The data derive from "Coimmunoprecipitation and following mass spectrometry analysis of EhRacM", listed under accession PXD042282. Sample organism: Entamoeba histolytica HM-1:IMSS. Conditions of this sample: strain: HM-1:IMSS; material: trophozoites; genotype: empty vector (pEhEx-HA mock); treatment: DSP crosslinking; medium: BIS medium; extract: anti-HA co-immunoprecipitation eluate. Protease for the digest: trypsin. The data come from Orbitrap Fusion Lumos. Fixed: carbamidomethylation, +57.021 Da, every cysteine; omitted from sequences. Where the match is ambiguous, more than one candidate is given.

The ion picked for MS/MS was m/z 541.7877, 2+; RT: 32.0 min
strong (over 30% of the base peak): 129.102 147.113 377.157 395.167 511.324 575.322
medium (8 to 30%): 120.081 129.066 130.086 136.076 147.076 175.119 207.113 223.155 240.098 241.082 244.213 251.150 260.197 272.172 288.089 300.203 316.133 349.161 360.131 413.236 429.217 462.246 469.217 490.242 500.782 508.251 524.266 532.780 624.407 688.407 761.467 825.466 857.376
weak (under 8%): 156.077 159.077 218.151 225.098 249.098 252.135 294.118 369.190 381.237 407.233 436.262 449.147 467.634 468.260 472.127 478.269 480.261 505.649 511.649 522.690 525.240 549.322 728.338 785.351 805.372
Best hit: EQHLPAM(+15.99)IK
Assignment confidence: 0.99
Lower-ranked matches: none
Mods: oxidation on M7 | Molecular formula: C47H79N13O14S | Backbone bonds with an ion: 7 of 8 | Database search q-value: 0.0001 | Protein: Ribosomal protein L10, putative (EHI_044810, C4LTA0) | Location: 142-150 | Taxon: Entamoeba histolytica | Precursor neutral mass: 1081.561 Da
Annotated peaks: 129.10 y1-H2O, 130.09 y1-NH3, 147.11 y1, 223.16 internal-HL-CO, 240.10 b2-H2O, 241.08 b2-NH3, 251.15 internal-HL, 260.20 y2, 316.13 internal-PAM(+15.99), 377.16 b3-H2O, 381.24 y7-CH4SO^2, 395.17 b3, 407.23 y3, 413.24 y7^2, 429.22 internal-LPAM(+15.99), 478.27 y4, 490.24 b4-H2O, 508.25 b4, 511.32 y5-CH4SO, 532.78 precursor-H2O^2, 575.32 y5, 624.41 y6-CH4SO, 688.41 y6, 761.47 y7-CH4SO, 805.37 b7-H2O, 825.47 y7